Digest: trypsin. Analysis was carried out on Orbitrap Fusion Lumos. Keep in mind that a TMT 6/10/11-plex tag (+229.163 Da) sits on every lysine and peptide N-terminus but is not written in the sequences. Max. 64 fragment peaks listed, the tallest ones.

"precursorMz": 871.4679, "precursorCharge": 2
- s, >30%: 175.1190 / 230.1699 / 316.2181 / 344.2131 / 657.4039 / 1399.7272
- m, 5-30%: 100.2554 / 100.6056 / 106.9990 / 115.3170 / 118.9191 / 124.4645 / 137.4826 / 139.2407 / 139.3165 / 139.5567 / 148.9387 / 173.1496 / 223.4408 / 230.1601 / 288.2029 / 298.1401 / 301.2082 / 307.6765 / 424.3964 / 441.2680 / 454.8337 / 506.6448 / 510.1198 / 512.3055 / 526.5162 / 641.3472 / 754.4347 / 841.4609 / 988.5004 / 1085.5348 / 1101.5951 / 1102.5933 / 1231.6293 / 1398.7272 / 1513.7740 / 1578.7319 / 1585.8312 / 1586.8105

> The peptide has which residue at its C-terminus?
Arginine (R).

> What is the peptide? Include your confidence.
NPAELSEDQLQLR (confidence 99%)

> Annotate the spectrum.
230.1699 (cleaved tag), 344.2131 (b1), 657.4039 (y5), 316.2181 (a1), 175.1190 (y1), 641.3472 (b4), 1398.7272 (y12), 512.3055 (b3), 1085.5348 (b8), 754.4347 (b5), 298.1401 (internal PAE), 841.4609 (b6), 441.2680 (b2), 988.5004 (y8), 1101.5951 (y9), 288.2029 (y2)

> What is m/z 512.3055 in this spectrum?
Ion: b3. m/z: 512.3055. Corresponds to the first 3 residues (NPA), charge 1+.

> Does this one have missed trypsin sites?
No missed cleavages.

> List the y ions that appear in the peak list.
y1, y2, y5, y8, y9 and y12.